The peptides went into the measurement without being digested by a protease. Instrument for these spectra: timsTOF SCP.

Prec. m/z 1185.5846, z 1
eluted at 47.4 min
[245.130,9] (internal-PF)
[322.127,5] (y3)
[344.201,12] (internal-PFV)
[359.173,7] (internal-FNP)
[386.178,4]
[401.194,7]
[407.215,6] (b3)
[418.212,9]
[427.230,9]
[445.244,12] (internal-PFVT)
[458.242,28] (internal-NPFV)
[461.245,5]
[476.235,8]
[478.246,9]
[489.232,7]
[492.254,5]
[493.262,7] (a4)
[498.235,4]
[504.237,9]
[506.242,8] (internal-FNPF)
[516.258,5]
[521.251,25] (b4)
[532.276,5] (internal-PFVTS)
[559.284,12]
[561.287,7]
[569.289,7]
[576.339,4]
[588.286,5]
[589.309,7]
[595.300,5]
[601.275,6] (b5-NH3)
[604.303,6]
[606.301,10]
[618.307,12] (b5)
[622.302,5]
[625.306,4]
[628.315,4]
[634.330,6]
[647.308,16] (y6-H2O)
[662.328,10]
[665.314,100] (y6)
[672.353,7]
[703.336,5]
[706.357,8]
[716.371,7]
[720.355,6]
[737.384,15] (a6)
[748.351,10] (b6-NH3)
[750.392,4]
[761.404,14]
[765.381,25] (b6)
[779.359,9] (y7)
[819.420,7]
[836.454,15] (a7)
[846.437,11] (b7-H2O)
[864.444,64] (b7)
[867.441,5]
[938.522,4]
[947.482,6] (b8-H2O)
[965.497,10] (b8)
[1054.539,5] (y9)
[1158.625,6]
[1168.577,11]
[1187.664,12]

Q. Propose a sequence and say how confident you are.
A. MKFNPFVTSD (very strong, 99%)

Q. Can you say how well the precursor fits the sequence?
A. theoretical_mz=1185.5609; error=+20.0 ppm.

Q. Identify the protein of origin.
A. Ribosomal protein uL24-like (RPL26L1, Q9UNX3), residues 1 to 10 (shared; other genes: 1).

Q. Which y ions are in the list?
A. y3, y6, y7 and y9.